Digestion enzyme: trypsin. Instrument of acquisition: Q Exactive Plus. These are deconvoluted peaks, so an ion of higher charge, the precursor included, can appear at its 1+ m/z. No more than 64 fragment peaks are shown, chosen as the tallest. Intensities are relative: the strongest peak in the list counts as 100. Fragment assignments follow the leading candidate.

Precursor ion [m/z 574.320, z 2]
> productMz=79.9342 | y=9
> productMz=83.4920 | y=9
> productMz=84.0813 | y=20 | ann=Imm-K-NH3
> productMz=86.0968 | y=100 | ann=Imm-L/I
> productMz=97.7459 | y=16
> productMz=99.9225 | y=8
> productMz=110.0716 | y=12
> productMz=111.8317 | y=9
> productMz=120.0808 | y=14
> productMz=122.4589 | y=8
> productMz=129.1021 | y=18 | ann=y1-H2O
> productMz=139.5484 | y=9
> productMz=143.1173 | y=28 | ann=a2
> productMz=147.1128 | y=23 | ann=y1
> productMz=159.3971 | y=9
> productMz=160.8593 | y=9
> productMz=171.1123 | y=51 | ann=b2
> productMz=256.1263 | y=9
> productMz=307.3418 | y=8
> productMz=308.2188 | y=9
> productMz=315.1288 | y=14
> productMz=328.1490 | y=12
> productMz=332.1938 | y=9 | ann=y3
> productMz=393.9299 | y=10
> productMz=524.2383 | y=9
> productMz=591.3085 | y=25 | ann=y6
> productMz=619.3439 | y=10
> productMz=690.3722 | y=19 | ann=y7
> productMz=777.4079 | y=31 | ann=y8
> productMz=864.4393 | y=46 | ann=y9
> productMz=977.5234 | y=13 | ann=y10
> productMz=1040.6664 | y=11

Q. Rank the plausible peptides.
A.
1) VALSSVSTANAK [99%]

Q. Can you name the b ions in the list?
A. b2.

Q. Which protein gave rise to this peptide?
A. Alpha-mannosidase (BKM63_11265, A0A1J7C929), residues 265 to 276.

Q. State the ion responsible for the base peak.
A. The peak at m/z 86.0968 comes from Imm-L/I, that is, the immonium ion of leucine or isoleucine.